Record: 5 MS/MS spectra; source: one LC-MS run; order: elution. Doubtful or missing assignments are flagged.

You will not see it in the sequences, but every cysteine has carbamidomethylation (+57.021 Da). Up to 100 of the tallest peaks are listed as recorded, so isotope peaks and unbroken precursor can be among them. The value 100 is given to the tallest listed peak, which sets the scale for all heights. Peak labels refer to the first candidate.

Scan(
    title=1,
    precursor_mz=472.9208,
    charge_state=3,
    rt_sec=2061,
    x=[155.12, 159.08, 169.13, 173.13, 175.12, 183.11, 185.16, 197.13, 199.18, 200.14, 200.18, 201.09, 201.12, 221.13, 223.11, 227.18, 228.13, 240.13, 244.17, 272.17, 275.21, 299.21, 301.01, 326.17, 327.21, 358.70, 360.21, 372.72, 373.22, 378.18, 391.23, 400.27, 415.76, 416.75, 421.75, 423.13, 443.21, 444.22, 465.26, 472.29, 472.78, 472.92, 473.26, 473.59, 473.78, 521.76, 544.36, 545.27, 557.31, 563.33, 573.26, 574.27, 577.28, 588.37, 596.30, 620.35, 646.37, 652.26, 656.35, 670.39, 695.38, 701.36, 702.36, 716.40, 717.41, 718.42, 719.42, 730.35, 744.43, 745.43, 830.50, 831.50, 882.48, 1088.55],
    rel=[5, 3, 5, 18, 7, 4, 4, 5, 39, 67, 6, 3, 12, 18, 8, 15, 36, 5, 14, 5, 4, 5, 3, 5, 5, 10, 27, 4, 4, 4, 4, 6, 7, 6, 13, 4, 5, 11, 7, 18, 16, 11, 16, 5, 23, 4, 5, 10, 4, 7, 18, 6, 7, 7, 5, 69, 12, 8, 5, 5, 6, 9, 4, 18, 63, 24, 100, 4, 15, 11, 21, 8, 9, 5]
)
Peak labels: 244.17 [y2 +PK], 391.23 [y3 +F], 716.40 [y6 +PVE], 358.70 [y6^2+], 444.22 [b4], 573.26 [b5 +E], 701.36 [b6 +K], 373.22 [y3-18], 545.27 [a5], 472.92 [parent^3+], 574.27 [b5 iso1], 702.36 [b6 iso1]
Peptide: RTGEEKPVEFPK
P(correct): 80%
Precursor neutral mass: 1415.741 Da

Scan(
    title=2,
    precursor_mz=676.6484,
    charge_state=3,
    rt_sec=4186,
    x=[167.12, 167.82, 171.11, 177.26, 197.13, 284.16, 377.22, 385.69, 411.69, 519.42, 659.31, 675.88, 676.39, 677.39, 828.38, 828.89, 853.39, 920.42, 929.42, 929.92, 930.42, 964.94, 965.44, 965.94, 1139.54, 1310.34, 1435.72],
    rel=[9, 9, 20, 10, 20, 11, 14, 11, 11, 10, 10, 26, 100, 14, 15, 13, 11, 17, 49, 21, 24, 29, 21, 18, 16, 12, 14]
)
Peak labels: 828.38 [y14^2+], 929.42 [y16^2+ +SD], 964.94 [y17^2+ +A], 171.11 [b2 +VA], 920.42 [y16-18^2+], 828.89 [y14^2+ iso1], 929.92 [y16^2+ iso1], 965.44 [y17^2+ iso1], 965.94 [y17^2+ iso2]
Peptide: VASDGSVYTSRWEEQEGK
P(correct): 60%
Precursor neutral mass: 2026.923 Da

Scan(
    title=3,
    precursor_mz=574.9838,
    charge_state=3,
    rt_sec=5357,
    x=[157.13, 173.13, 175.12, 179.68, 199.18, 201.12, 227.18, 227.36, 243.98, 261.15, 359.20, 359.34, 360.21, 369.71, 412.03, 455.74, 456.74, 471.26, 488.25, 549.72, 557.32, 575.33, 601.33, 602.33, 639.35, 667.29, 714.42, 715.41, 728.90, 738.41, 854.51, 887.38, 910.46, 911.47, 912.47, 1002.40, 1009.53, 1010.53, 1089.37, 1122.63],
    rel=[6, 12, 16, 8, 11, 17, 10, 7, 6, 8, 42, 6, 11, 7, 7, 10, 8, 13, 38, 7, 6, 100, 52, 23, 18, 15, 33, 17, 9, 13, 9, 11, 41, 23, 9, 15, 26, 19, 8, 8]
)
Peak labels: none made
Peptide: no confident match
Precursor neutral mass: 1721.930 Da

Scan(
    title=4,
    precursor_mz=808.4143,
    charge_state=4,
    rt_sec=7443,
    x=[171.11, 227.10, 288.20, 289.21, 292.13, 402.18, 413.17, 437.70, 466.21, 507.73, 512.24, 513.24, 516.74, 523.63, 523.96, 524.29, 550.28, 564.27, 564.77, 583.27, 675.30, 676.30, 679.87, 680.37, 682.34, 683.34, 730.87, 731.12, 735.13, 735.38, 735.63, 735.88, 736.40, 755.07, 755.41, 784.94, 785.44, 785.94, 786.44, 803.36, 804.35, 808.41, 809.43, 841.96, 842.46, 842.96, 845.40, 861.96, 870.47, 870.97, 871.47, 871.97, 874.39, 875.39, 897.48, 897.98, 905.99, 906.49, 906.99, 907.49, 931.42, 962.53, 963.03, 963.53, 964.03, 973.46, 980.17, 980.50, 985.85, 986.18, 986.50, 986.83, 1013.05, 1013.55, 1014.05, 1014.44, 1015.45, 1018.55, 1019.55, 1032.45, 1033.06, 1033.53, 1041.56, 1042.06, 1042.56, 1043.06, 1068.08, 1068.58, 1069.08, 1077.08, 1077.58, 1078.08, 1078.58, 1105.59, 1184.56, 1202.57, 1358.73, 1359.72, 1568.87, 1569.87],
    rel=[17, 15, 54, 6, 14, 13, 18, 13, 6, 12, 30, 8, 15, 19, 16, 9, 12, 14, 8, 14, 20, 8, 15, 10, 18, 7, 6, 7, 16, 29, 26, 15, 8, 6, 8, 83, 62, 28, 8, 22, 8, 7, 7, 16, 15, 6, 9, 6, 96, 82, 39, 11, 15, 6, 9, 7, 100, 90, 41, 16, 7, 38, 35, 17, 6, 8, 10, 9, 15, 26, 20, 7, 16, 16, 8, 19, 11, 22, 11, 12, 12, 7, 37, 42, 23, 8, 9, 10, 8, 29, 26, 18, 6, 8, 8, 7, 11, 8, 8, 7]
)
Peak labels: none made
Peptide: no confident match
Precursor neutral mass: 3229.628 Da

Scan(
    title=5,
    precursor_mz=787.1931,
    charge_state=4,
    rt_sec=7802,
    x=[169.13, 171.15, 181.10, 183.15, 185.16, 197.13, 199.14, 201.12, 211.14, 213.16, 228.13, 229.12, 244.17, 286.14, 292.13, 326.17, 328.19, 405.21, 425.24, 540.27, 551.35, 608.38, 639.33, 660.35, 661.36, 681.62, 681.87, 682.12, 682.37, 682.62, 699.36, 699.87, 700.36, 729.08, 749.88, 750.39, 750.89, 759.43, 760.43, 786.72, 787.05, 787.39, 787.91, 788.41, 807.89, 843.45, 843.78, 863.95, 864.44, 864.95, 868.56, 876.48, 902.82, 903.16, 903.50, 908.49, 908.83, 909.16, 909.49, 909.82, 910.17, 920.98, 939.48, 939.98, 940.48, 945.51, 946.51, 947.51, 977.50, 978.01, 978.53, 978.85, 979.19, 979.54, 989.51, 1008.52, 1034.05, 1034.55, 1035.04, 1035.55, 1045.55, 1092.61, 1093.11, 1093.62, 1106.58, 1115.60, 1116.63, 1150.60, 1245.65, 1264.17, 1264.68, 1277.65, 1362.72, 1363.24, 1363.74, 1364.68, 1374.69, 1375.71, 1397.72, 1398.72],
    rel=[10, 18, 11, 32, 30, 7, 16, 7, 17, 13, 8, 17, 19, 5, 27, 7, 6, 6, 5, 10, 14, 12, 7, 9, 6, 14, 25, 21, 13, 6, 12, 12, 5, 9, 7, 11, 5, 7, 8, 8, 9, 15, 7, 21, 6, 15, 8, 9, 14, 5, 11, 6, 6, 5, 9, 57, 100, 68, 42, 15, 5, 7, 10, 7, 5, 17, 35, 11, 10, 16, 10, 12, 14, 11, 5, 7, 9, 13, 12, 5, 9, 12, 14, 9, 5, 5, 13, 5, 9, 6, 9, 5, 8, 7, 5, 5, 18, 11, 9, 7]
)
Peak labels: none made
Peptide: none found
Precursor neutral mass: 3144.743 Da

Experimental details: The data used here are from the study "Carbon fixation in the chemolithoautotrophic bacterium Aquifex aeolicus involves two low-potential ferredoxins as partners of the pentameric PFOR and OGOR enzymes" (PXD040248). The biological source of the sample is Aquifex aeolicus. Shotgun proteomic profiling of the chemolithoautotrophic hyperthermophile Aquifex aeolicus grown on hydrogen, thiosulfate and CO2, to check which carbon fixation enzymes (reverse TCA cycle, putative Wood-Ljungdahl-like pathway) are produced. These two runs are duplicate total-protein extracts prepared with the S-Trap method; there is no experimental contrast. Sample conditions: strain: VF5; material: cells; medium: SME mineral medium with H2/CO2 and thiosulfate; time: late exponential phase; extract: soluble fraction. For digestion, trypsin was used. Instrument used: Q Exactive. Fragmentation used: HCD.